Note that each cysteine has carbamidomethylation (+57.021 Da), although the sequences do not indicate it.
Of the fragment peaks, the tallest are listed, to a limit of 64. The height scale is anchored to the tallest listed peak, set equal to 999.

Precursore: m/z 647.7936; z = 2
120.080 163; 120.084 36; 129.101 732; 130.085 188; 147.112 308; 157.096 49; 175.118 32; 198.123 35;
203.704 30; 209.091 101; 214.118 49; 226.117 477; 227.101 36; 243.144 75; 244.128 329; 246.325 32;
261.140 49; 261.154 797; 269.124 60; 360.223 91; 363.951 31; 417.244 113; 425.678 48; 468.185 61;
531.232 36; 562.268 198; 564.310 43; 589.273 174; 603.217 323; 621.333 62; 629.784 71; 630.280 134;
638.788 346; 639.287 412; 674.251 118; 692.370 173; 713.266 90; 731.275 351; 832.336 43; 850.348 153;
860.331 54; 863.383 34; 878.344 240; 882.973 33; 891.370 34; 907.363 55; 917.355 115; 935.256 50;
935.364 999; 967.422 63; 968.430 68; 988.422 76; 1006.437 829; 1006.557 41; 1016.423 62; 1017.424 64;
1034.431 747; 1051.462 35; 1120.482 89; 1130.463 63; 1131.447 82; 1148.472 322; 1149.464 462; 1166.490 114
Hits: {"[Acetyl]-ERCDAGFGVNK": 0.70, "something unlisted": 0.30}
What each peak is:
Imm-F 120.080
y1-H2O 129.101
y1-NH3 130.085
y1 147.112
int. GV 157.096
int. VN 214.118
y2-H2O 243.144
y2-NH3 244.128
y2 261.154
y3 360.223
y4 417.244
b8²⁺ 468.185
y10²⁺ 562.268
y5 564.310
b4 603.217
y6 621.333
parent-H2O²⁺ 638.788
parent-H2O²⁺ M+1 639.287
b5 674.251
y7 692.370
b6-H2O 713.266
b6 731.275
a7 850.348
b7-H2O 860.331
b7 878.344
a8 907.363
b8-H2O 917.355
b8 935.364
y9 967.422
y9 M+1 968.430
a9 1006.437
b9-H2O 1016.423
b9-H2O M+1 1017.424
b9 1034.431
a10 1120.482
b10-H2O 1130.463
b10-NH3 1131.447
b10 1148.472

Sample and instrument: The specimen is from Flavobacterium johnsoniae UW101. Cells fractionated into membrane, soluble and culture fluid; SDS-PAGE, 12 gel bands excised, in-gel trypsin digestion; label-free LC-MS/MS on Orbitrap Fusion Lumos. Recorded for this sample: strain: UW101; extract: SDS-PAGE gel bands, trypsin digest. Proteolysis: trypsin. Recorded on Orbitrap Fusion Lumos.